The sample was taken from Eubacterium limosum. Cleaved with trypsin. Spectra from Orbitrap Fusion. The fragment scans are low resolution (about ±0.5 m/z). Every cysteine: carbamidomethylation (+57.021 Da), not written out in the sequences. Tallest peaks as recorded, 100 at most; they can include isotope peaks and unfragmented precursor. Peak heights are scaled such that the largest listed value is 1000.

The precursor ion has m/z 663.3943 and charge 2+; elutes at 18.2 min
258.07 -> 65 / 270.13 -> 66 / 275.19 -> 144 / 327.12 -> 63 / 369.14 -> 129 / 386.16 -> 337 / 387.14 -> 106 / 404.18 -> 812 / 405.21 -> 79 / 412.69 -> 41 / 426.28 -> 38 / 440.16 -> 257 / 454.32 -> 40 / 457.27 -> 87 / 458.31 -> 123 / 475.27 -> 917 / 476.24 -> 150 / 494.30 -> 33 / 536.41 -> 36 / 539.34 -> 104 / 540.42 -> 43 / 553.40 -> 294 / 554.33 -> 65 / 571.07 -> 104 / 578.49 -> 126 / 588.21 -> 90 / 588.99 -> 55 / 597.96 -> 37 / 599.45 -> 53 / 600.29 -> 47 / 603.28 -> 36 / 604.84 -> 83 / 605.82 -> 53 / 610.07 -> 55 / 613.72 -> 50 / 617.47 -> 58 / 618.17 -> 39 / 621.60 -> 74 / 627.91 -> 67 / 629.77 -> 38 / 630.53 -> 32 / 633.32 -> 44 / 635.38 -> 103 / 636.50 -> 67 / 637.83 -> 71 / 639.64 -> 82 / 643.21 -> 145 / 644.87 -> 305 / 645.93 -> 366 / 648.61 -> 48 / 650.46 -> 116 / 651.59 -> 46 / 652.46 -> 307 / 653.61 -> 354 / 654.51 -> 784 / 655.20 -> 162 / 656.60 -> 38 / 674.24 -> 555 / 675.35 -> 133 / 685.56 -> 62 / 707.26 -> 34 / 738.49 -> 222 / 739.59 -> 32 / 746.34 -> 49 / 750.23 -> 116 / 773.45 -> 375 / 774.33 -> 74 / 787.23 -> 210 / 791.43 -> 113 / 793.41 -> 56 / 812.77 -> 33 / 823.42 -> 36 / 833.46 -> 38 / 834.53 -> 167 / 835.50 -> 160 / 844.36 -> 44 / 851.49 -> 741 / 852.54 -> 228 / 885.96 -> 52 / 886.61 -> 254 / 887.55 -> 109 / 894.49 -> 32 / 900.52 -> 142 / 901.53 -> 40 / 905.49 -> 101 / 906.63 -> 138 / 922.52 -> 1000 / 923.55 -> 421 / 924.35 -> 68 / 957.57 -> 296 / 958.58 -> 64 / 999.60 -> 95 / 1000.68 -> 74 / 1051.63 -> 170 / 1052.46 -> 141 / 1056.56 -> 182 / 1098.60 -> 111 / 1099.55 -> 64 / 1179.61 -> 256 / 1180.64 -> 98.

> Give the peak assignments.
275.19 y2 +QK, 404.18 y3 +E, 475.27 y4 +A, 588.21 y5 +I, 773.45 y7 +NA, 886.61 y8 +L, 957.57 y9 +A, 1056.56 y10 +V, 578.49 y11++ +V, 270.13 b3 +GLV, 369.14 b4 +V, 440.16 b5 +A, 553.40 b6 +L, 738.49 b8 +NA, 851.49 b9 +I, 922.52 b10 +A, 1051.63 b11 +E, 1179.61 b12 +Q, 258.07 y2-NH3, 457.27 y4-H2O, 458.31 y4-NH3, 650.46 b7-NH3, 833.46 b9-H2O, 834.53 b9-NH3, 905.49 b10-NH3, 654.51 parent-H2O++, 405.21 y3 M+1, 476.24 y4 M+1, 554.33 b6 M+1, 651.59 b7-NH3 M+1, 739.59 b8 M+1, 774.33 y7 M+1, 852.54 b9 M+1, 887.55 y8 M+1, 923.55 b10 M+1, 958.58 y9 M+1, 1052.46 b11 M+1, 1180.64 b12 M+1

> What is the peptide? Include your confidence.
GLVVALNAIAEQK 0.99

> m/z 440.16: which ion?
The annotation at m/z 440.16 is b5, which stands for the first 5 residues (GLVVA), charge 1+.

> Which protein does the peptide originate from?
Large ribosomal subunit protein uL10 (rplJ, A0AAC9W2W3), residues 159 to 171.

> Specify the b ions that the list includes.
b3, b4, b5, b6, b8, b9, b10, b11 and b12.

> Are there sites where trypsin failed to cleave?
No.